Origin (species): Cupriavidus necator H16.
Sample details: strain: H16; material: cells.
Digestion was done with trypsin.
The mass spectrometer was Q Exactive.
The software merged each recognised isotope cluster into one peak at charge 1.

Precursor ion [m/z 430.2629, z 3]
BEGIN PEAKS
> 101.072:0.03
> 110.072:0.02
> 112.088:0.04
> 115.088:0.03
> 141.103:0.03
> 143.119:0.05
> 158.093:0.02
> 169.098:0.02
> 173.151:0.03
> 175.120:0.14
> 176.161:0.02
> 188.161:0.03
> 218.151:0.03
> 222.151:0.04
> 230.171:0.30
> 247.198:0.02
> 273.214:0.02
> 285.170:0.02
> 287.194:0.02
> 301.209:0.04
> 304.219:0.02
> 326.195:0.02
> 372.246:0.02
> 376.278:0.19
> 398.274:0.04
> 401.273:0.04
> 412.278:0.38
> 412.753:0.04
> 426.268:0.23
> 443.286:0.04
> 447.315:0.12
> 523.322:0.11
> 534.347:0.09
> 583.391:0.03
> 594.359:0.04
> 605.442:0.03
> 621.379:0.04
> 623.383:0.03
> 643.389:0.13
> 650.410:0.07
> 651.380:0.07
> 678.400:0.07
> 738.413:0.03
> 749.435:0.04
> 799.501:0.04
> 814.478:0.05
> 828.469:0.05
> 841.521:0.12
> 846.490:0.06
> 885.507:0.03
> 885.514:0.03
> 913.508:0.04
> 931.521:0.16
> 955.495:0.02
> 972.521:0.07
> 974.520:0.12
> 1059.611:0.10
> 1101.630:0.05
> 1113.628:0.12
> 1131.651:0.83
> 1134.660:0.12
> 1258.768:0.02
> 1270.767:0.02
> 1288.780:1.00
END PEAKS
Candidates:
1. [TMT6plex]-GRPAGSSAK[TMT6plex]: 99%
Theoretical neutral mass: 1287.7665 Da | Precursor error: +0.3 ppm | Protein match: H-NS histone family protein (H16_B2256, Q0JYY6) | Taxon: Cupriavidus necator | Observed mass: 1287.767 Da | Residues whose order the peaks leave open: none
Labelled peaks:
| m/z | ion |
|---|---|
| 112.09 | imm. R-NH3 |
| 222.15 | b2²⁺ |
| 230.17 | tag ion |
| 287.19 | b1 |
| 326.20 | b5-NH3²⁺ |
| 376.28 | y1 |
| 426.27 | b2-NH3 |
| 447.32 | y2 |
| 523.32 | b3-NH3 |
| 534.35 | y3 |
| 594.36 | b4-NH3 |
| 621.38 | y4 |
| 651.38 | b5-NH3 |
| 678.40 | y5 |
| 738.41 | b6-NH3 |
| 749.44 | y6 |
| 828.47 | y7-H2O |
| 846.49 | y7 |
| 885.51 | a8 |
| 913.51 | b8 |
| 1288.78 | precursor |